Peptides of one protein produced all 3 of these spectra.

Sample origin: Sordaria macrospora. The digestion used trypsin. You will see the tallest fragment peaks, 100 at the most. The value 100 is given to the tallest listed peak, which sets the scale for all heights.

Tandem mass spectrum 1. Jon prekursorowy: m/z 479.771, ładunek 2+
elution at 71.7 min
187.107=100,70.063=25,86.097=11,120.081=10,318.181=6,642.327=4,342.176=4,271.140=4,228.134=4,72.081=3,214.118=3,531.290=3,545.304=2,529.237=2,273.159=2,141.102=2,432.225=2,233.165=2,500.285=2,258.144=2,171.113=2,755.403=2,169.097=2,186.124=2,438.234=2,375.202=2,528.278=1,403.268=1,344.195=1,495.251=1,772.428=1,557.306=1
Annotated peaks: {"187.107": "y2 +PA", "258.144": "y3 +A", "528.278": "y6 +NVG", "171.113": "b2 +IG", "318.181": "b3 +F", "545.304": "b5 +IN", "772.428": "b8 +VGA", "169.097": "y2-H2O", "755.403": "b8-NH3", "186.124": "int(NV-CO)", "214.118": "int(NV)", "228.134": "int(IN)", "271.140": "int(NVG)", "342.176": "int(NVGA)", "375.202": "int(FIN)", "432.225": "int(GFIN)", "70.063": "immonium P", "72.081": "immonium V", "86.097": "immonium L/I", "120.081": "immonium F"}
Top candidate: IGFINVGAPA
Reliability: near certain

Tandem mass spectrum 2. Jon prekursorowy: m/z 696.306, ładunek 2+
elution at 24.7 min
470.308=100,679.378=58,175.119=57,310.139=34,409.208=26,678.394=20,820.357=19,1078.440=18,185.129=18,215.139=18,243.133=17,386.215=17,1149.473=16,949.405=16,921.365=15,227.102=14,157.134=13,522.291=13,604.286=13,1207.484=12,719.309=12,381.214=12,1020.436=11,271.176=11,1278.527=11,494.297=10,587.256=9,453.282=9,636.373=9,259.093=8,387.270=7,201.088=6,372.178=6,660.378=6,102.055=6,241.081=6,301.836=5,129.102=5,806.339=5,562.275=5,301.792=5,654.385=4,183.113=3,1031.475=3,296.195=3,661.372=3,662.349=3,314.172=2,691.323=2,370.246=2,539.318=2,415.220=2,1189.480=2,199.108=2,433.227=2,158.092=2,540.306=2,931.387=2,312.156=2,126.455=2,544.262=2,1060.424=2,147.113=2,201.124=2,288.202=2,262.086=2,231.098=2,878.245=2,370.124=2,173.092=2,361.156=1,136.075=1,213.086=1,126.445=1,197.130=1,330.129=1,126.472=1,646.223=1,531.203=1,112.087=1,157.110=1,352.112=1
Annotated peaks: {"175.119": "y1 +R", "386.215": "y3 +PN", "604.286": "y4 +W[Dioxidation]", "719.309": "y5 +D", "820.357": "y6 +T", "949.405": "y7 +E", "1078.440": "y8 +E", "1207.484": "y9 +E", "1278.527": "y10 +A", "185.129": "b2 +LA", "314.172": "b3 +E", "157.110": "y1-H2O", "158.092": "y1-NH3", "587.256": "y4-NH3", "931.387": "y7-H2O", "1060.424": "y8-H2O", "1189.480": "y9-H2O", "157.134": "a2", "330.129": "int(AEE)", "102.055": "immonium E", "112.087": "immonium R-NH3"}
Top candidate: LAEEETDW[Dioxidation]PNR
Reliability: very likely

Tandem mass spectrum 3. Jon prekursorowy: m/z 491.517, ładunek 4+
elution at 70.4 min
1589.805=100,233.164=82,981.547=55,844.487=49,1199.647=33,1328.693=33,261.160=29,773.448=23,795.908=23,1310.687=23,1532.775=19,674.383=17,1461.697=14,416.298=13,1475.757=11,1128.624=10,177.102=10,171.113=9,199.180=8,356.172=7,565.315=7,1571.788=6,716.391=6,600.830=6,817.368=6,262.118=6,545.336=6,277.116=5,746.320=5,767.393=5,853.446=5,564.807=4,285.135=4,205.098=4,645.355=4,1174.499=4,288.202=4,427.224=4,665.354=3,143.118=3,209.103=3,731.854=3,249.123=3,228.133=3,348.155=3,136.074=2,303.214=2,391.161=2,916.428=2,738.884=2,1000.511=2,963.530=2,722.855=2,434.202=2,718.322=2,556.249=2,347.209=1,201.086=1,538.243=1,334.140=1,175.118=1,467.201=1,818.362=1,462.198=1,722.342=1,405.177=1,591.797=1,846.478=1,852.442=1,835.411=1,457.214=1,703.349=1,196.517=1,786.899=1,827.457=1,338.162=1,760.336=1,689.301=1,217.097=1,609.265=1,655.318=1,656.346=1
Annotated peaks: {"303.214": "y2 +RK", "416.298": "y3 +L", "545.336": "y4 +E", "674.383": "y5 +E", "773.448": "y6 +V", "844.487": "y7 +A", "981.547": "y8 +H", "1128.624": "y9 +F", "564.807": "y9++", "1199.647": "y10 +A", "1328.693": "y11 +E", "1475.757": "y12 +F", "1532.775": "y13 +G", "1589.805": "y14 +G", "261.160": "b2 +FL", "827.457": "y7-NH3", "963.530": "y8-H2O", "1310.687": "y11-H2O", "1571.788": "y14-H2O", "786.899": "y14-NH3++", "233.164": "a2", "143.118": "int(IG-CO)", "171.113": "int(IG)", "177.102": "int(GF-CO)", "201.086": "int(EA)", "205.098": "int(GF)", "209.103": "int(HA)", "228.133": "int(IGG)", "249.123": "int(FE-CO)", "262.118": "int(GGF)", "277.116": "int(FE)", "285.135": "int(FH)", "334.140": "int(GFE)", "348.155": "int(FEA)", "356.172": "int(AFH)", "391.161": "int(GGFE)", "405.177": "int(GFEA)"}
Top candidate: FLIGGFEAFHAVEELRK
Reliability: near certain

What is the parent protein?
ATP-dependent 6-phosphofructokinase (SMACR_01314, A0A8S8ZWE2).

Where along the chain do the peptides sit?
IGFINVGAPA (457-466), FLIGGFEAFHAVEELRK (555-571), LAEEETDWPNR (788-798).

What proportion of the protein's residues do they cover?
5%, that is 38 of 844 residues.